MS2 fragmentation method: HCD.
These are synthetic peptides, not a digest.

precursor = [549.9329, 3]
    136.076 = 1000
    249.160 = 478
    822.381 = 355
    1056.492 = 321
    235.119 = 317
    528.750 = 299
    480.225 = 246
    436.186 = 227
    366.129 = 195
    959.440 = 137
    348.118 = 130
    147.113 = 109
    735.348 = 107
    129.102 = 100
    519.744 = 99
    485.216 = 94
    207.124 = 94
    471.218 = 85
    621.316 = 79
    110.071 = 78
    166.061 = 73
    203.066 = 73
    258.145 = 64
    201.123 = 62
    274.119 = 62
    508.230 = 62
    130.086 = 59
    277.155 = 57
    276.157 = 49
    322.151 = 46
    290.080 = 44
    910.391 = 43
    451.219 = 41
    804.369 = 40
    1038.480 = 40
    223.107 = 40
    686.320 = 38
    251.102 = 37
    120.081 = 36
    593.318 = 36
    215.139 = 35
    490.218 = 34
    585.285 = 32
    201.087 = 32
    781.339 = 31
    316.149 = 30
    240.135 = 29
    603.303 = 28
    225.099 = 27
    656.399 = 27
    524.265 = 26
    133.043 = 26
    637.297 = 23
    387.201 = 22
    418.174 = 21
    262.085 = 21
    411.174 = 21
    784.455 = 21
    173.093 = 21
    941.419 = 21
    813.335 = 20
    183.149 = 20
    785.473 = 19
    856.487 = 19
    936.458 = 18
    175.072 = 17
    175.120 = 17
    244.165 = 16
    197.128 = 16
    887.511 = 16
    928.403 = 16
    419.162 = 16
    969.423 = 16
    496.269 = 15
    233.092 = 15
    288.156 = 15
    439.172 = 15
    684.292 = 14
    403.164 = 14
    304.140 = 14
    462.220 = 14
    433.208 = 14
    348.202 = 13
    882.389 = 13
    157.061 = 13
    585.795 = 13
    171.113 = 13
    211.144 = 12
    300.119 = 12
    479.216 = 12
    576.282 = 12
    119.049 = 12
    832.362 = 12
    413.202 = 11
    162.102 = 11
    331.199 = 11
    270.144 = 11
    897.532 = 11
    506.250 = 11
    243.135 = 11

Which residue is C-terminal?
The residue is lysine (K).

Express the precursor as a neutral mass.
Multiplying (m/z − 1.00728) by 3 gives a neutral mass of 1646.777 Da.

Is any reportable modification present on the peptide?
Yes, namely carbamidomethylation on C11.

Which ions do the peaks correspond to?
147.113 is y1 +K, 276.157 is y2 +E, 436.186 is y3 +C[+57.0215], 735.348 is y5 +WI, 822.381 is y6 +S, 959.440 is y7 +H, 480.225 is y7++, 1056.492 is y8 +P, 528.750 is y8++, 686.320 is y11++ +SDI, 277.155 is b2 +LY, 479.216 is b4 +SD, 129.102 is y1-H2O, 130.086 is y1-NH3, 258.145 is y2-H2O, 418.174 is y3-H2O, 419.162 is y3-NH3, 804.369 is y6-H2O, 471.218 is y7-H2O++, 1038.480 is y8-H2O, 519.744 is y8-H2O++, 576.282 is y9-H2O++, 249.160 is a2, 451.219 is a4, 175.072 is int. SD-CO, 183.149 is int. IP-CO, 203.066 is int. SD, 207.124 is int. PH-CO, 211.144 is int. IP, 223.107 is int. YS-CO, 225.099 is int. HS, 233.092 is int. YS-H2O, 235.119 is int. PH, 251.102 is int. YS, 262.085 is int. C[+57.0215]E-CO, 274.119 is int. SW, 290.080 is int. C[+57.0215]E, 304.140 is int. PHS-H2O, 316.149 is int. SDI, 322.151 is int. PHS, 348.118 is int. YSD-H2O, 348.202 is int. IPH, 366.129 is int. YSD, 387.201 is int. SWI, 403.164 is int. IC[+57.0215]E, 411.174 is int. HSW, 413.202 is int. SDIP, 508.230 is int. PHSW, 524.265 is int. HSWI, 621.316 is int. PHSWI, 110.071 is H immonium, 133.043 is C(cam) immonium, 136.076 is Y immonium

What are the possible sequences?
- LYSDIPHSWIC[+57.0215]EK (0.99)

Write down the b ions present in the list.
b2 and b4.

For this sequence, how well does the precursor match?
Error in ppm: +0.4 (calculated m/z 549.9327).

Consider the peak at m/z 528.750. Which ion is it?
At m/z 528.750: y8++, corresponding to the last 8 residues (PHSWICEK), charge 2+.

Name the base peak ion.
What appears at m/z 136.076 is Y immonium, namely the immonium ion of tyrosine.